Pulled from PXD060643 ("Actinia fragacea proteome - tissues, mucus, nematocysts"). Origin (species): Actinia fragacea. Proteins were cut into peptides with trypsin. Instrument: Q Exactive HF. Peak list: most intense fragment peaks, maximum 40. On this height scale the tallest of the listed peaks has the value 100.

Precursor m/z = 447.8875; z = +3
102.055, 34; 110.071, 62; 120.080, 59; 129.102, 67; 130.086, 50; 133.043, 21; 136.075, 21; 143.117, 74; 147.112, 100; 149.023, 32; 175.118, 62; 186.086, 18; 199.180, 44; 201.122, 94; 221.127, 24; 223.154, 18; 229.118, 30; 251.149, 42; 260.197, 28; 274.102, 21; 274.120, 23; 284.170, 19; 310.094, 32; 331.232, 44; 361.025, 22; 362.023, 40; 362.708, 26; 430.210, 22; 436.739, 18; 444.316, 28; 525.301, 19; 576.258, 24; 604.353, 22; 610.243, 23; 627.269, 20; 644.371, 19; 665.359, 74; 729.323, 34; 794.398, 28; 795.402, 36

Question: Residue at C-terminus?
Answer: The residue is lysine (K).

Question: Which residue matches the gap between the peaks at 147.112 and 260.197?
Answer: They sit 113.085 apart, and that matches leucine or isoleucine (L/I) (residue mass 113.084).

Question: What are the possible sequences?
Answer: LHEDDQC(+57.02)IAIK [99%]

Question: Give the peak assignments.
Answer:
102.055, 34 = Imm-E; 110.071, 62 = Imm-H; 120.080, 59 = ?; 129.102, 67 = y(1)-H2O+; 130.086, 50 = y(1)-NH3+; 133.043, 21 = Imm-C(cam); 136.075, 21 = ?; 143.117, 74 = ?; 147.112, 100 = y(1)+; 149.023, 32 = ?; 175.118, 62 = ?; 186.086, 18 = ?; 199.180, 44 = ?; 201.122, 94 = ?; 221.127, 24 = ?; 223.154, 18 = a(2)+; 229.118, 30 = ?; 251.149, 42 = b(2)+; 260.197, 28 = y(2)+; 274.102, 21 = ?; 274.120, 23 = ?; 284.170, 19 = ?; 310.094, 32 = ?; 331.232, 44 = y(3)+; 361.025, 22 = ?; 362.023, 40 = ?; 362.708, 26 = ?; 430.210, 22 = ?; 436.739, 18 = ?; 444.316, 28 = y(4)+; 525.301, 19 = ?; 576.258, 24 = ?; 604.353, 22 = ?; 610.243, 23 = b(5)+; 627.269, 20 = ?; 644.371, 19 = ?; 665.359, 74 = ?; 729.323, 34 = ?; 794.398, 28 = ?; 795.402, 36 = ?

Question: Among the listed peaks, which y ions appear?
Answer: y1, y2, y3 and y4.

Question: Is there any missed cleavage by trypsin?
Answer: Missed sites: 0.

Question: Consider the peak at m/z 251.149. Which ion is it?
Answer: The m/z 251.149 peak is b(2)+, meaning the first 2 residues (LH), charge 1+.

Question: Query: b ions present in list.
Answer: b2 and b5.